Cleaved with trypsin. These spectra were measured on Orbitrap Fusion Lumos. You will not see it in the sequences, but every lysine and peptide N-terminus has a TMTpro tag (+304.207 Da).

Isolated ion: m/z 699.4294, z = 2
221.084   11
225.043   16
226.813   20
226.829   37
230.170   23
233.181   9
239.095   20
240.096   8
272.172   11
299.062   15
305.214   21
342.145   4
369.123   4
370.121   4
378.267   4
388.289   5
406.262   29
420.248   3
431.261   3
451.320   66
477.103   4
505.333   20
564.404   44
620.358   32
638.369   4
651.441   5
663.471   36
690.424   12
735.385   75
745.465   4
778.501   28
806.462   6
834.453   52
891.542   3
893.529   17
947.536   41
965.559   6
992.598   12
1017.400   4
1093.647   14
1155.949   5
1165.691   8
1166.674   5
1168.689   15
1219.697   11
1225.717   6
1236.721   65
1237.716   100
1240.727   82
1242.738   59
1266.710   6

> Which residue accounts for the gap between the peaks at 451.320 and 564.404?
Observed difference: 113.084. Matching residue: leucine or isoleucine (L/I). Residue mass: 113.084.

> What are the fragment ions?
305.21 intact tag, 378.27 a_1, 406.26 b_1, 451.32 y_1, 505.33 b_2, 564.40 y_2, 620.36 b_3, 663.47 y_3, 690.42 parent-H2O++, 735.39 b_4, 778.50 y_4, 806.46 a_5, 834.45 b_5, 893.53 y_5, 947.54 b_6, 992.60 y_6

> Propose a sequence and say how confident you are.
TVDDVLK
How sure: 99%

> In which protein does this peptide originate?
ABC-type transport system, permease component (Bd0342, Q6MQW1), residues 710 to 716.

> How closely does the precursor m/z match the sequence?
A theoretical m/z of 699.4284 puts the error at +1.4 ppm.